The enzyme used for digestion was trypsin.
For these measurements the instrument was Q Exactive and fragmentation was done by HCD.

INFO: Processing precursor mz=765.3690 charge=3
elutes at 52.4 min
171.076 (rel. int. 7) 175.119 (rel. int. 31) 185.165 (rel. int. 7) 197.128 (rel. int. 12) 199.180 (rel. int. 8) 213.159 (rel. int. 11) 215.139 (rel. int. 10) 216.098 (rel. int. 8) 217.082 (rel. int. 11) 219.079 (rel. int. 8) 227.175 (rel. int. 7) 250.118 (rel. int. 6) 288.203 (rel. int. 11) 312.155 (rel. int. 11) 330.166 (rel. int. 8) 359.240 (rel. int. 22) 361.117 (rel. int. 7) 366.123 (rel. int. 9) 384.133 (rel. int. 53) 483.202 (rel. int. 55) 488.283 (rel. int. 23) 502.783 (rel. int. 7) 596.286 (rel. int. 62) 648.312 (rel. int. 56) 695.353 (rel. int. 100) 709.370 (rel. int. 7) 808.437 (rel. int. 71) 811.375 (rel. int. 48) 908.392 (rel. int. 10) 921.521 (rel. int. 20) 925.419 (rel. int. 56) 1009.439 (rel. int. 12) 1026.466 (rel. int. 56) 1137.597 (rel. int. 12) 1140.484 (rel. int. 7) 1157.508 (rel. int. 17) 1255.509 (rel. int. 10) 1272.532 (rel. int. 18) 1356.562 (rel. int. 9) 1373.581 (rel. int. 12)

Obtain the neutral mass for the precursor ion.
2293.085 Da, i.e. (m/z − 1.00728) × 3.

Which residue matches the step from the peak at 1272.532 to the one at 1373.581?
The residue matching the gap of 101.049 is threonine (T), residue mass 101.048.

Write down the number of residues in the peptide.
It has 19 residues.

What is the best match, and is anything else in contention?
DMHVLVILTDMTNYC[Carbamidomethyl]EALR
ID confidence: 0.99

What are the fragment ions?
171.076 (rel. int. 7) [n/a] 175.119 (rel. int. 31) [y1] 185.165 (rel. int. 7) [int(VL-28)] 197.128 (rel. int. 12) [int(LT-18)] 199.180 (rel. int. 8) [int(IL-28)] 213.159 (rel. int. 11) [int(VL)] 215.139 (rel. int. 10) [int(LT)] 216.098 (rel. int. 8) [int(TN)] 217.082 (rel. int. 11) [int(TD)] 219.079 (rel. int. 8) [a2] 227.175 (rel. int. 7) [int(IL)] 250.118 (rel. int. 6) [n/a] 288.203 (rel. int. 11) [y2] 312.155 (rel. int. 11) [int(LTD-18)] 330.166 (rel. int. 8) [int(LTD)] 359.240 (rel. int. 22) [y3] 361.117 (rel. int. 7) [int(C[Carbamidomethyl]EA)] 366.123 (rel. int. 9) [b3-18] 384.133 (rel. int. 53) [b3] 483.202 (rel. int. 55) [b4] 488.283 (rel. int. 23) [y4] 502.783 (rel. int. 7) [b9-18(2+)] 596.286 (rel. int. 62) [b5] 648.312 (rel. int. 56) [y5] 695.353 (rel. int. 100) [b6] 709.370 (rel. int. 7) [n/a] 808.437 (rel. int. 71) [b7] 811.375 (rel. int. 48) [y6] 908.392 (rel. int. 10) [y7-17] 921.521 (rel. int. 20) [b8] 925.419 (rel. int. 56) [y7] 1009.439 (rel. int. 12) [y8-17] 1026.466 (rel. int. 56) [y8] 1137.597 (rel. int. 12) [b10] 1140.484 (rel. int. 7) [y9-17] 1157.508 (rel. int. 17) [y9] 1255.509 (rel. int. 10) [y10-17] 1272.532 (rel. int. 18) [y10] 1356.562 (rel. int. 9) [y11-17] 1373.581 (rel. int. 12) [y11]

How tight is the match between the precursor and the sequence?
The calculated value is m/z 765.3708, and the resulting error is -2.3 ppm.

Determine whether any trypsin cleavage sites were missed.
Missed cleavages: none.

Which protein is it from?
V-type ATP synthase beta chain (atpB, I4BW72, Acetomicrobium mobile), residues 241 to 259 (not unique: other genes encoding it, 1).